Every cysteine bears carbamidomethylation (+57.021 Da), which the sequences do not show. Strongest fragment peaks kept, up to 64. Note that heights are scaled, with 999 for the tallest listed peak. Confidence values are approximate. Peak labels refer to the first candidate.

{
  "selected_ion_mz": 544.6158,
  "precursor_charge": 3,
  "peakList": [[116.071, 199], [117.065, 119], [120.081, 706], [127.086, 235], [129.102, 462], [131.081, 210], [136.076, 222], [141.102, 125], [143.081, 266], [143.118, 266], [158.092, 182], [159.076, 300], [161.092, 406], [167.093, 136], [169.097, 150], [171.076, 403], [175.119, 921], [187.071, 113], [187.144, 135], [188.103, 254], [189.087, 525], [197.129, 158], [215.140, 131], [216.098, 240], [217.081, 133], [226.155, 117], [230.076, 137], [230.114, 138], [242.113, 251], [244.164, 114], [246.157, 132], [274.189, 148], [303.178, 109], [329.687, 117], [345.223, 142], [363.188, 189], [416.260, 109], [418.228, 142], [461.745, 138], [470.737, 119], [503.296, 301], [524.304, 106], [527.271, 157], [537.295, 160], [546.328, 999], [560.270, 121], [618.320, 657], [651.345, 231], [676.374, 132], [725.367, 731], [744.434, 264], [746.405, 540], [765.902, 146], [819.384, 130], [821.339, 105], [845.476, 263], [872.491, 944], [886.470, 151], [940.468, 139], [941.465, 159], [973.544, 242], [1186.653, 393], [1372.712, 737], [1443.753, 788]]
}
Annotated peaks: 175.12 [y1 +R], 503.30 [y5], 618.32 [y6 +N(deam)], 746.41 [y7 +K], 845.48 [y8 +V], 973.54 [y9 +Q], 1186.65 [y11 +NV], 651.35 [y12(2+) +D], 1372.71 [y13 +A], 1443.75 [y14 +A], 765.90 [y15(2+) +S], 189.09 [b2 +TS], 158.09 [y1-17], 171.08 [b2-18], 242.11 [b3-18], 161.09 [a2], 216.10 [internal GGT], 230.08 [internal N(deam)GG], 230.11 [internal SAA]
Matches:
- TSAADNVQVKN(deam)GGTIR (high)
Precursor error: -1.2 ppm
Bonds covered: 11 of 15
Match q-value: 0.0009
Neutral mass: 1630.826 Da
Residues the ladder does not order: N6-V7, G12-I15

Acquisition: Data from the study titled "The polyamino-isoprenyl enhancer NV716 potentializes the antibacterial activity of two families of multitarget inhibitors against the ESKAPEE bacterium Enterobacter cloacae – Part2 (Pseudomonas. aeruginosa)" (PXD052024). The sample analysed here came from Pseudomonas aeruginosa BWHPSA046. Recorded for this sample: strain: PAO1; material: total cell lysate; extract: streptavidin enrichment of desthiobiotin-clicked proteins. Enzymatic digestion was performed using trypsin. Recorded on Q Exactive Plus. Fragment m/z values are singly charged equivalents where a charge could be assigned, and as recorded otherwise.